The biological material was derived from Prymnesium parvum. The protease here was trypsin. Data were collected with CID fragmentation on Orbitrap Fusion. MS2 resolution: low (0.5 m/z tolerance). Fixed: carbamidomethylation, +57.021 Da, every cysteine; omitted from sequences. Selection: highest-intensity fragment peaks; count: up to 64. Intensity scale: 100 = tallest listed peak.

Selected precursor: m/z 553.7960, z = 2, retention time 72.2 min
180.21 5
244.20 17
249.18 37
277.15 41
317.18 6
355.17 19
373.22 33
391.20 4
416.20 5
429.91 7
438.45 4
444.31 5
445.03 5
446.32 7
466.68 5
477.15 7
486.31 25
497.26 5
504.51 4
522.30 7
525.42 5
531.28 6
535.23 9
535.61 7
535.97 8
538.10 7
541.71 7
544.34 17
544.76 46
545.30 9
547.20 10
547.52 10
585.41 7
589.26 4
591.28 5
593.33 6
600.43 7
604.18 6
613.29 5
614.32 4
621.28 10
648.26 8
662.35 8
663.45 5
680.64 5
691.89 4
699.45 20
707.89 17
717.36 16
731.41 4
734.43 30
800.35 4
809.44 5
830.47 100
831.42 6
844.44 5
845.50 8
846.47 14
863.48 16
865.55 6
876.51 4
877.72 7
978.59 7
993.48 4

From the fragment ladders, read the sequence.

The precursor, m/z 553.7960 with charge state 2+, has neutral mass 1105.577 Da.

y series, read from the C-terminus, starting from water plus a proton (19.018):
y2 244.20: +225.18 = possibly K/Q + P
y3 373.22: +129.02 = E
y4 486.31: +113.09 = L/I
y5 585.41: +99.10 = V
y6 699.45: +114.04 = N
y7 830.47: +131.02 = M
y8 993.48: +163.01 = Y
Gap between the last y ion and the whole peptide (MH+): 113.10 = L/I

b series, N-terminal end first, starting from the mass of a proton (1.007):
b2 277.15: +276.14 = possibly E + F, or E + M(+15.99), or L/I + Y
b4 522.30: +245.15 = possibly M + N
b5 621.28: +98.98 = V
b6 734.43: +113.15 = L/I
b7 863.48: +129.05 = E
Whole peptide (MH+, less water) minus the last b ion: 225.09 = possibly K/Q + P

Sequence with mass gaps: LYMNVLE[gap 225.18]. Mass does not tell L from I, so L stands for either.

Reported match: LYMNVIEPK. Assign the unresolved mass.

The gap of 225.18 is PK, calculated 225.148.
Its calculated mass is 1105.584 Da, and the precursor gives 1105.577.

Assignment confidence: 99%
Marked peaks: 244.20 is y(2)+; 249.18 is a(2)+; 277.15 is b(2)+; 355.17 is y(3)-H2O+; 373.22 is y(3)+; 486.31 is y(4)+; 497.26 is y(8)++; 522.30 is b(4)+; 544.76 is p-H2O++; 585.41 is y(5)+; 593.33 is a(5)+; 621.28 is b(5)+; 699.45 is y(6)+; 717.36 is b(6)-NH3+; 734.43 is b(6)+; 830.47 is y(7)+; 831.42 is y(7)+ isotope; 845.50 is b(7)-H2O+; 846.47 is b(7)-NH3+; 863.48 is b(7)+; 993.48 is y(8)+